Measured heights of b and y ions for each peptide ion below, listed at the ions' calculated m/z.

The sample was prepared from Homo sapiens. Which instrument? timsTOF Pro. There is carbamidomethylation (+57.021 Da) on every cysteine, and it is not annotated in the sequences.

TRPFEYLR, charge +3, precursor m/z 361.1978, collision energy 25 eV
258.156 100 b2
451.266 56 y3
502.277 62 b4
580.309 62 y4
631.320 47 b5
727.377 65 y5

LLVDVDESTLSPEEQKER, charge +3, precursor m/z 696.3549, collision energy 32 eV
227.175 38 b2
304.162 19 y2
432.257 25 y3
441.271 24 b4
458.230 66 y7 2+
501.746 44 y8 2+
540.339 23 b5
560.315 45 y4
608.812 54 y10 2+
652.328 36 y11 2+
689.358 37 y5
774.363 37 y13 2+
818.400 27 y6
823.897 34 y14 2+
881.411 82 y15 2+
915.453 100 y7
930.945 90 y16 2+
972.488 5 b9
987.487 47 y17 2+
1002.485 47 y8
1085.573 21 b10
1115.569 38 y9
1216.617 13 y10
1303.649 36 y11
1432.691 13 y12
1547.718 25 y13

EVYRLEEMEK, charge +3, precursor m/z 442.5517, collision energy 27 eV
276.155 50 y2
407.196 54 y3
467.737 41 y7 2+
536.238 61 y4
548.283 26 b4
549.268 50 y8 2+
598.803 100 y9 2+
661.367 41 b5
665.281 52 y5
778.365 41 y6
790.409 31 b6
1050.492 27 b8

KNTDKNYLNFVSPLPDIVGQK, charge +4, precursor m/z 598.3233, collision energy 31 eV
275.171 15 y2
332.193 41 y3
344.193 43 b3
378.716 56 y7 2+
431.261 34 y4
459.220 43 b4
489.256 37 b8 2+
544.345 31 y5
546.278 40 b9 2+
587.315 5 b5
619.812 23 b10 2+
659.372 77 y6
669.346 9 b11 2+
712.862 74 b12 2+
756.425 100 y7
817.930 44 b14 2+
864.421 57 b7
869.509 39 y8
966.562 9 y9
980.512 26 b17 2+
1053.594 28 y10
1091.548 25 b9

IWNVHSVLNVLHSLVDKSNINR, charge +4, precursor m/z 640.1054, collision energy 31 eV
300.171 85 b2
402.246 91 y3
475.266 100 b8 2+
516.289 84 y4
603.321 40 y5
641.847 72 y11 2+
731.416 59 y6
846.443 70 y7
861.487 75 y15 2+

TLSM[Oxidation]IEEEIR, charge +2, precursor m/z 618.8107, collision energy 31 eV
288.203 100 y2
302.171 35 b3
449.206 50 b4
546.288 50 y4
675.331 47 y5
788.415 83 y6
935.450 56 y7
949.418 38 b8
1022.482 38 y8

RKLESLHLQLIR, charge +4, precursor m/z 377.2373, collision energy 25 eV
285.203 65 b2
288.203 58 y2
390.248 77 y6 2+
401.287 52 y3
432.756 100 b7 2+
527.330 84 b4
529.346 82 y4
614.362 81 b5
642.430 25 y5
727.446 59 b6
779.489 8 y6

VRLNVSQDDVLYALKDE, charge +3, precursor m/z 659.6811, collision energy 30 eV
391.182 40 y3
426.229 60 y7 2+
483.304 35 b4
504.266 76 y4
514.262 52 b9 2+
563.796 64 b10 2+
575.304 100 y5
582.372 34 b5
590.790 50 y10 2+
620.338 75 b11 2+
669.404 6 b6
701.870 37 b12 2+
738.367 65 y6
793.930 48 b14 2+
851.451 54 y7
912.490 28 b8
950.519 38 y8
1027.517 48 b9
1065.546 31 y9
1126.585 50 b10
1239.669 36 b11

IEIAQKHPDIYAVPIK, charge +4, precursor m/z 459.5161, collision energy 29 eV
243.134 12 b2
260.197 34 y2
356.218 30 b3
357.250 100 y3
456.318 31 y4
516.777 46 b9 2+
527.355 35 y5
555.314 28 b5
690.370 19 b12 2+
690.419 25 y6
820.468 24 b7
1032.547 20 b9
1145.631 31 b10

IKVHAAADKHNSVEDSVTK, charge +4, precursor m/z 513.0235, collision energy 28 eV
239.660 100 b4 2+
242.186 62 b2
248.160 33 y2
275.179 42 b5 2+
347.229 32 y3
434.261 35 y4
549.288 64 y5
558.270 31 y10 2+
622.318 55 y11 2+
678.330 36 y6
679.831 38 y12 2+
750.868 45 y14 2+
777.399 20 y7
786.387 49 y15 2+
854.916 27 y16 2+
864.431 42 y8
904.450 59 y17 2+
978.474 39 y9

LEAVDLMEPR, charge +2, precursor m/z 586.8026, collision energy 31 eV
243.134 100 b2
272.172 31 y2
314.171 31 b3
401.214 21 y3
413.239 40 b4
528.266 25 b5
532.255 41 y4
641.350 22 b6
645.339 75 y5
760.366 69 y6
859.434 44 y7
930.471 87 y8
1059.514 15 y9

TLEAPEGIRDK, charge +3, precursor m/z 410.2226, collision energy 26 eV
407.725 100 y7 2+
418.241 83 y3
443.243 79 y8 2+
531.325 36 y4
588.346 83 y5
717.389 44 y6
814.442 71 y7